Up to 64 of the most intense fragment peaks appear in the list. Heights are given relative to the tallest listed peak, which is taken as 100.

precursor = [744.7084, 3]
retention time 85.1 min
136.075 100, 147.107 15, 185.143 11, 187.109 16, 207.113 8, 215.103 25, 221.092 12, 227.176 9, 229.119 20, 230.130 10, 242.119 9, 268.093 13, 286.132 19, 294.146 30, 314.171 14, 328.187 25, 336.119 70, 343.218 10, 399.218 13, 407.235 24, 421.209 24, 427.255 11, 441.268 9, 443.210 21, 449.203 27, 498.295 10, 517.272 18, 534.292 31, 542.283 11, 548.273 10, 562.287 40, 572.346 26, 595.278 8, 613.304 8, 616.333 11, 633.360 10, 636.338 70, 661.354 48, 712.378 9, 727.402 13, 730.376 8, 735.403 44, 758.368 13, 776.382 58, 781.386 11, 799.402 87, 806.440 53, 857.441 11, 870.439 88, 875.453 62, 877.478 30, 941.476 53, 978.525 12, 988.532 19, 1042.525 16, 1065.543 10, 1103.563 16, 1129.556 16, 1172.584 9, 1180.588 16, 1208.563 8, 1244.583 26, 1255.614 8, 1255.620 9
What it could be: {"YGDLLVDVIDSTAAYTQLM(ox)K": "very strong, 99%"}
Modified residues: oxidation on M19
Calculated mass: 2231.1032 Da
Share of listed intensity explained: 82%
Bond coverage: 16 of 19
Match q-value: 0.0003
Assigned peaks: 136.08 is Y immonium, 187.11 is int. VD-CO, 215.10 is int. VD, 221.09 is b2, 227.18 is int. LL, 229.12 is int. DL, 294.15 is y2, 314.17 is int. VDV, 328.19 is int. LVD, 336.12 is b3, 407.24 is y3, 421.21 is a4, 427.26 is int. LVDV, 441.27 is int. DLLV, 443.21 is int. DVID, 449.20 is b4, 534.29 is a5, 562.29 is b5, 633.36 is a6, 636.34 is y5, 661.35 is b6, 735.40 is y6-CH4SO, 758.37 is b7-H2O, 776.38 is b7, 781.39 is y6-H2O, 799.40 is y6, 806.44 is y7-CH4SO, 857.44 is b8-H2O, 870.44 is y7, 875.45 is b8, 877.48 is y8-CH4SO, 941.48 is y8, 978.53 is y9-CH4SO, 988.53 is b9, 1042.53 is y9, 1103.56 is b10, 1129.56 is y10, 1172.58 is b11-H2O, 1180.59 is y11-CH4SO, 1244.58 is y11

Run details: Digested with trypsin.